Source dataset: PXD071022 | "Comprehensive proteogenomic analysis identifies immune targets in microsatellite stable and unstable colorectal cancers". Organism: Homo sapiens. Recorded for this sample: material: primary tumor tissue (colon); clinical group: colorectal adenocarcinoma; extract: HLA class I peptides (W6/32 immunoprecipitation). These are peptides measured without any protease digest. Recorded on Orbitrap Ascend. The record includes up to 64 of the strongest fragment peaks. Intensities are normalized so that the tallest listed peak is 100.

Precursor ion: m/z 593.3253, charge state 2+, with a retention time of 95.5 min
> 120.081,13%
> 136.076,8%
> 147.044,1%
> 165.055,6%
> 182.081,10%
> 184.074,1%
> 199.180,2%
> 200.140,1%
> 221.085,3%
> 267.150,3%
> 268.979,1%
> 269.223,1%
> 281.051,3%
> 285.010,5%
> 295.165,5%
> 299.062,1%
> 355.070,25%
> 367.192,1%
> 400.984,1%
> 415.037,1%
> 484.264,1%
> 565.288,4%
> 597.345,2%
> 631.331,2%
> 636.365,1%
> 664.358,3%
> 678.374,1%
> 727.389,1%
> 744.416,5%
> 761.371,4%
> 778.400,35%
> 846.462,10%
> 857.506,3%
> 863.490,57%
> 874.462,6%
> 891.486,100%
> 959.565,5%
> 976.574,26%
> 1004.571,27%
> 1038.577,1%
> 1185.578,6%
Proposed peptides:
  FFNRVNLIY [0.99]
Molecular formula: C58H84N14O13; Taxon: Homo sapiens; Stretches of unproven order: F2-R4
Annotation:
182.081,y1
295.165,y2
1038.577,y8
565.288,b4
664.358,b5
778.400,b6
891.486,b7
1004.571,b8
761.371,b6-NH3
874.462,b7-NH3
267.150,a2
636.365,a5
863.490,a7
976.574,a8
484.264,internal NRVN
120.081,Imm-F
136.076,Imm-Y